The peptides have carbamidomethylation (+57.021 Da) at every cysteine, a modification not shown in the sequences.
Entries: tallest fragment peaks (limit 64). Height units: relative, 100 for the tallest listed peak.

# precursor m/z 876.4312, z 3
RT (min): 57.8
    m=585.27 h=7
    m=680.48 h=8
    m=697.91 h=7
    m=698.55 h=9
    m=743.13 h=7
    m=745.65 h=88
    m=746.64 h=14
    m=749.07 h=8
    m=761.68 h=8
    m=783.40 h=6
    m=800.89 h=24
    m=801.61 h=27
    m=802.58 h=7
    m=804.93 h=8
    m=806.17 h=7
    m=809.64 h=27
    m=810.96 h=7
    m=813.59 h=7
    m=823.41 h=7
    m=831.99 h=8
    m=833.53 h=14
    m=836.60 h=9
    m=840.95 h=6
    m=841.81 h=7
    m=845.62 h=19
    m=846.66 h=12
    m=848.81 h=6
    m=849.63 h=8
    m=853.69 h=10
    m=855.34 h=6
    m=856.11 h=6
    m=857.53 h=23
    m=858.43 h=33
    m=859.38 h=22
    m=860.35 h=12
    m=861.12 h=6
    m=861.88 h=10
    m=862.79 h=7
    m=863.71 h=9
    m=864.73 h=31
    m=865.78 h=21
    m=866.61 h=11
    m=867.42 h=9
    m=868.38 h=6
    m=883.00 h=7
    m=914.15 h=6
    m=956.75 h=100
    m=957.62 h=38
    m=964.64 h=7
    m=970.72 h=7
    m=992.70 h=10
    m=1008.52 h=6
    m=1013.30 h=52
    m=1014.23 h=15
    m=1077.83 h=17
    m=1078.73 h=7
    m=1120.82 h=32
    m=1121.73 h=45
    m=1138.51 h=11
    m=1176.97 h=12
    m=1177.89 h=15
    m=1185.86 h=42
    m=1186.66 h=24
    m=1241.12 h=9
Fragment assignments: 698.55 b6-H2O, 745.65 y13^2, 801.61 y7, 802.58 y7 13C, 809.64 y14^2, 845.62 b7-H2O, 846.66 b7-H2O 13C, 863.71 b7, 914.15 b15^2, 956.75 y16^2, 992.70 b8-H2O, 1013.30 y17^2, 1077.83 y18^2, 1120.82 y9, 1176.97 b20^2 or y20-H2O^2, 1177.89 y10, 1185.86 y20^2
Potential peptides:
- EKESEIFFQPSQGYRPPPFSEK - 99%
Modified residues: none
Elemental formula: C121H175N29O37
Theoretical neutral mass: 2626.2704 Da
Explained intensity: 46%
Bond coverage: 10 of 21
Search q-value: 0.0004
From protein: DmX-like protein 2 (Dmxl2, Q8BPN8)

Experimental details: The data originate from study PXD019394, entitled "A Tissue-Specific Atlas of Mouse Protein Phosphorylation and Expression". The origin of the sample is Mus musculus. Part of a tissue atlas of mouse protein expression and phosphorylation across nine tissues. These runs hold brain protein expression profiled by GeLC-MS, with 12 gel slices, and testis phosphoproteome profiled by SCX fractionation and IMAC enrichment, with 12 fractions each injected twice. Enzyme: trypsin. Instrument and fragmentation method: LTQ Orbitrap, CID. Fragments were measured at unit resolution, so match them within 0.5 m/z.